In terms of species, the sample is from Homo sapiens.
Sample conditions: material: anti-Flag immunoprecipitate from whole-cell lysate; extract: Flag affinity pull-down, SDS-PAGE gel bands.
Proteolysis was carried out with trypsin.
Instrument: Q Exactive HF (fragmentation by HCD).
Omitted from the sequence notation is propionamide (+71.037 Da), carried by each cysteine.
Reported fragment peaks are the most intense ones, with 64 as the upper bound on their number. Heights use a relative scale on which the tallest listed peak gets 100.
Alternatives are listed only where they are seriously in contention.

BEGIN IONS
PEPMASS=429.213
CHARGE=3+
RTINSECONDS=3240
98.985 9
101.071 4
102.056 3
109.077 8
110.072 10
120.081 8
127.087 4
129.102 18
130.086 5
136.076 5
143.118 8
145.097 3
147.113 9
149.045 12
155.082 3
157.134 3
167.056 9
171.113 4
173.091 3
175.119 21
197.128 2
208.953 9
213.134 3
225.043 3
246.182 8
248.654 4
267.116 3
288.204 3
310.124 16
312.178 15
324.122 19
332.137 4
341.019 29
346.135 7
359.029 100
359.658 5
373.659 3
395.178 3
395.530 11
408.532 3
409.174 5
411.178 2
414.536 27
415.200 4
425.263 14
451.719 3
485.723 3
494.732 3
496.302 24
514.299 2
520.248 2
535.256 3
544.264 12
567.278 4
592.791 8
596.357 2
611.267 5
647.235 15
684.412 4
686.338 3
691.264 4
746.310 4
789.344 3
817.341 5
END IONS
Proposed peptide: TPVEPEVAIHR plus a calcium ion in place of two protons (+37.947 Da), site not determined, 0.90
From protein: Small ribosomal subunit protein uS10 (RPS20, P60866)
Location: 9-19
Species: Homo sapiens
Measured neutral mass: 1284.617 Da
Annotated peaks:
m/z 102.056: imm. E
m/z 110.072: imm. H
m/z 171.113: a2
m/z 175.119: y1
m/z 213.134: y3^2+
m/z 248.654: y4^2+
m/z 312.178: y2
m/z 395.530: y10^3+
m/z 425.263: y3
m/z 485.723: y8-H2O^2+
m/z 494.732: y8^2+
m/z 496.302: y4
m/z 535.256: y9-H2O^2+
m/z 544.264: y9^2+
m/z 592.791: y10^2+
m/z 691.264: b6